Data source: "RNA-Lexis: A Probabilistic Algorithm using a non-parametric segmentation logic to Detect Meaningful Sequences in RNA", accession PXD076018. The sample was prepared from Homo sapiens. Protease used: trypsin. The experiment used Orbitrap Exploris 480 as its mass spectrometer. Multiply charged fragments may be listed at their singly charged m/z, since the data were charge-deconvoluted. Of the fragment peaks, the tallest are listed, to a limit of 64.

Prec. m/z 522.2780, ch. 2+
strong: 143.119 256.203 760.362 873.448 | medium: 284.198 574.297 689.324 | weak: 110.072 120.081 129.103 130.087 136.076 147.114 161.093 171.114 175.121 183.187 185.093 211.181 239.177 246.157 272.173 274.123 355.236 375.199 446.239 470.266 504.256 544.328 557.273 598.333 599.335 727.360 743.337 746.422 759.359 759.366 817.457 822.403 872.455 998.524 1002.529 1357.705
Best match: [+57.0215]-LLADQAEAR - 0.85; alternatively something unlisted - 0.15
Formula: C43H74N14O16 | Calculated monoisotopic mass: 1042.5407 Da | Mass error: +0.7 ppm | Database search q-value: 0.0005 | Neutral mass: 1042.541 Da
Annotation: 760.362 is y7, 256.203 is a2, 143.119 is a1, 873.448 is y8, 689.324 is y6, 574.297 is y5, 284.198 is b2, 246.157 is y2, 446.239 is y4, 175.121 is y1, 171.114 is b1, 355.236 is b3, 743.337 is y7-NH3, 557.273 is y5-NH3, 375.199 is y3, 470.266 is b4